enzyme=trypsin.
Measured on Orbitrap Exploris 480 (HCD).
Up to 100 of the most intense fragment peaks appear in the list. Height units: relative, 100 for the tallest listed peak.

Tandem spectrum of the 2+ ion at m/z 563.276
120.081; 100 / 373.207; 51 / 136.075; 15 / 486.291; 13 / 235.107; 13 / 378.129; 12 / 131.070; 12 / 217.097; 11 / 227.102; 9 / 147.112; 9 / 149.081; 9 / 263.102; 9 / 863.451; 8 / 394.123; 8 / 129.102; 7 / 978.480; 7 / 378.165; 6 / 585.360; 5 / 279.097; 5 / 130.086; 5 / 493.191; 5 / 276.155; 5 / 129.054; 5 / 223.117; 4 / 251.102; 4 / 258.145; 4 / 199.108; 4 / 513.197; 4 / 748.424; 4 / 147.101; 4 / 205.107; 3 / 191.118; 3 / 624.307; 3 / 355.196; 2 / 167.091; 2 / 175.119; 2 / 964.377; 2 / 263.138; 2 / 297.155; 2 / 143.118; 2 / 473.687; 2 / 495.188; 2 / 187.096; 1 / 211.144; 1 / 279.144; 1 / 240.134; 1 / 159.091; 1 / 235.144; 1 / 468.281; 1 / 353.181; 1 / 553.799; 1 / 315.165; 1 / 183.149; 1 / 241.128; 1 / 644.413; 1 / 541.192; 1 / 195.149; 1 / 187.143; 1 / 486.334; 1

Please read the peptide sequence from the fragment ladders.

The precursor at m/z 563.276, charge 2+, has a neutral mass of 1124.537 Da.

With water plus a proton (19.018) as the starting point, the y ladder from the C-terminus reads:
y1 147.112: +128.094 = K
y2 276.155: +129.043 = E
y3 373.207: +97.052 = P
y4 486.291: +113.084 = L/I
y5 585.360: +99.069 = V
y6 748.424: +163.064 = Y
y7 863.451: +115.027 = D
y8 978.480: +115.029 = D
Beyond the last y ion, up to the whole peptide (MH+): 147.06 = F

Start at 1.007 (a proton) and follow the b series from the N-terminus:
b2 263.102: +262.095 = a gap consistent with C(+45.99) + L/I, or D + F, or M + M
b3 378.129: +115.027 = D
b4 541.192: +163.063 = Y

This spectrum was matched to FDDYVLPEK, which has a computed mass of 1124.539 Da. Caveat: nothing in these steps tells L from I.

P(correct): 99%
Assignments: 120.081 is imm. F, 129.102 is y1-H2O, 130.086 is y1-NH3, 136.075 is imm. Y, 147.112 is y1, 183.149 is int. LP-CO, 199.108 is int. PE-CO, 211.144 is int. LP, 227.102 is int. PE, 235.107 is a2, 235.144 is int. YV-CO, 251.102 is int. DY-CO, 258.145 is y2-H2O, 263.102 is b2, 263.138 is int. YV, 276.155 is y2, 279.097 is int. DY, 355.196 is y3-H2O, 373.207 is y3, 378.129 is b3, 378.165 is int. DYV, 394.123 is int. DDY, 468.281 is y4-H2O, 486.291 is y4, 493.191 is int. DDYV, 513.197 is a4, 541.192 is b4, 585.360 is y5, 748.424 is y6, 863.451 is y7, 978.480 is y8